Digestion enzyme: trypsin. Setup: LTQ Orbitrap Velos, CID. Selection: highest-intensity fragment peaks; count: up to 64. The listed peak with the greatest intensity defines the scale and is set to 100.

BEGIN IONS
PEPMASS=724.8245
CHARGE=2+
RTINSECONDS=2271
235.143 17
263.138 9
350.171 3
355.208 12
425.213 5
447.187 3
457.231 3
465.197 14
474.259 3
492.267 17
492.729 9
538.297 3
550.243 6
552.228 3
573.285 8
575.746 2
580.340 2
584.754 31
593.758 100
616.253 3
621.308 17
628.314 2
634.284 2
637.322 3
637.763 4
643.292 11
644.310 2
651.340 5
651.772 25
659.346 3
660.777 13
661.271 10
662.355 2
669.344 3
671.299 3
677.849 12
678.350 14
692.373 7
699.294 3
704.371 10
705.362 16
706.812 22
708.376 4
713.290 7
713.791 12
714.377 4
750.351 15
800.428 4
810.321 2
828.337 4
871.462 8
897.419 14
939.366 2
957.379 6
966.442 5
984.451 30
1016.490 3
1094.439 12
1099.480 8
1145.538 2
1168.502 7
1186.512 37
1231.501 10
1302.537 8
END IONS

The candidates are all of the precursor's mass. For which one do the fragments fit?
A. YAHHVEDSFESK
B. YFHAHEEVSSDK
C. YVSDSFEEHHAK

Answer: C
Looking at matched b and y ions, we get 3 for A, 3 for B and 24 for C.

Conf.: 0.99
Fragment ions:
* 593.758 = y10²⁺
* 1186.512 = y10
* 584.754 = y10-H2O²⁺
* 984.451 = y8
* 651.772 = b11²⁺
* 235.143 = a2
* 621.308 = y5
* 492.267 = y4
* 750.351 = y6
* 897.419 = y7
* 465.197 = b4
* 1094.439 = b9
* 355.208 = y3
* 643.292 = y11²⁺
* 1231.501 = b10
* 263.138 = b2
* 492.729 = y8²⁺
* 1302.537 = b11
* 1099.480 = y9
* 1168.502 = y10-H2O
* 550.243 = y9²⁺
* 957.379 = b8
* 966.442 = y8-H2O
* 828.337 = b7
* 552.228 = b5
* 616.253 = b10²⁺
* 671.299 = a6
* 699.294 = b6
* 447.187 = b4-H2O
* 350.171 = b3
* 474.259 = y4-H2O
* 810.321 = b7-H2O
* 634.284 = y11-H2O²⁺
* 939.366 = b8-H2O